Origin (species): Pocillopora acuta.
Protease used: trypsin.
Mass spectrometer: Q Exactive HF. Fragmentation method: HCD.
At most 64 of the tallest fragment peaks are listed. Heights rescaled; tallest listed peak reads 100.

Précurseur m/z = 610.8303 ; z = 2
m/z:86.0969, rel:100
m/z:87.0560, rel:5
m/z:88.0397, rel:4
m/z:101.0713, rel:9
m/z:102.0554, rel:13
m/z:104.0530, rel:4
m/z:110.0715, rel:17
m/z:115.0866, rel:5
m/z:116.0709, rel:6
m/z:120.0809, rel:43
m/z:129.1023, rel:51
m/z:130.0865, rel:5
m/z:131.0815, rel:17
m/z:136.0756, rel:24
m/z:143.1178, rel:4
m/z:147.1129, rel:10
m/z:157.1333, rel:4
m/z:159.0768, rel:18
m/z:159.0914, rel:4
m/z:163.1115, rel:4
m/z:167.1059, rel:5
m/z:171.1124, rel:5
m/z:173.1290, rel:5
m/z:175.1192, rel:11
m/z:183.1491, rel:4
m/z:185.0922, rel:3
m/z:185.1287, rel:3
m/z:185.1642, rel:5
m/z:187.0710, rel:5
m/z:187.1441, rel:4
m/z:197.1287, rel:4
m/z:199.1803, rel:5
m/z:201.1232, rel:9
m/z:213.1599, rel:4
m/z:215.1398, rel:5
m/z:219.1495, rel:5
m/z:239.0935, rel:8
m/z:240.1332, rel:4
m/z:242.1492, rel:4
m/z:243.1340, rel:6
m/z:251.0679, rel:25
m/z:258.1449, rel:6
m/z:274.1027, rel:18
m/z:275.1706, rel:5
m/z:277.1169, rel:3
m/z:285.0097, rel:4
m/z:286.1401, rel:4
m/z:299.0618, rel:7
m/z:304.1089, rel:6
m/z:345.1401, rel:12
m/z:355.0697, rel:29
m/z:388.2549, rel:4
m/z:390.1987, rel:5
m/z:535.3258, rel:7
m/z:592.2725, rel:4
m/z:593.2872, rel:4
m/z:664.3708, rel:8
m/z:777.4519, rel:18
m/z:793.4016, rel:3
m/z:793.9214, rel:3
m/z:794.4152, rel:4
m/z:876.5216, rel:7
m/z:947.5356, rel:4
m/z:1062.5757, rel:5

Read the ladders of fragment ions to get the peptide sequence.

The uncharged mass of the precursor at m/z 610.8303 (2+) is 1219.646 Da.

y ladder as read from the C-terminus, with water plus a proton (19.018) as the base:
y1 147.1129: +128.0951 = K
y2 275.1706: +128.0577 = Q
y3 388.2549: +113.0843 = L/I
y4 535.3258: +147.0709 = F
y5 664.3708: +129.0450 = E
y6 777.4519: +113.0811 = L/I
y7 876.5216: +99.0697 = V
y9 1062.5757: +186.0541 = perhaps A + D, or E + G (order unknown)
Last y ion to whole peptide (MH+): 158.08 = perhaps A + S, or G + T (order unknown)

b ladder as read from the N-terminus, with a proton (1.007) as the base:
b2 159.0768: +158.0695 = perhaps A + S, or G + T (order unknown)
b3 274.1027: +115.0259 = D
b4 345.1401: +71.0374 = A

Putting the steps together: (158.0695 Da)DAVLEFLQK. This is not a full sequence. L is written for L/I.

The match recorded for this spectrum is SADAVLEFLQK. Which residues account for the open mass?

Gap 158.0695 -> SA (158.069)
Calculated mass 1219.645 Da; observed 1219.646 Da.

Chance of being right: 99%
What each peak is:
86.10	L/I immonium
129.10	y(1)-H2O
120.08	F immonium
159.08	b(2)
274.10	b(3)
777.45	y(6)
131.08	a(2)
102.06	E immonium
345.14	b(4)
147.11	y(1)
101.07	Q immonium
664.37	y(5)
876.52	y(7)
535.33	y(4)
243.13	LE internal
258.14	y(2)-NH3
130.09	y(1)-NH3
187.07	AD internal
215.14	LE-CO internal
185.16	VL-CO internal
1062.58	y(9)
275.17	y(2)
171.11	AV internal
143.12	AV-CO internal
388.25	y(3)
242.15	LQ internal
88.04	D immonium
213.16	VL internal
286.14	DAV internal
277.12	EF internal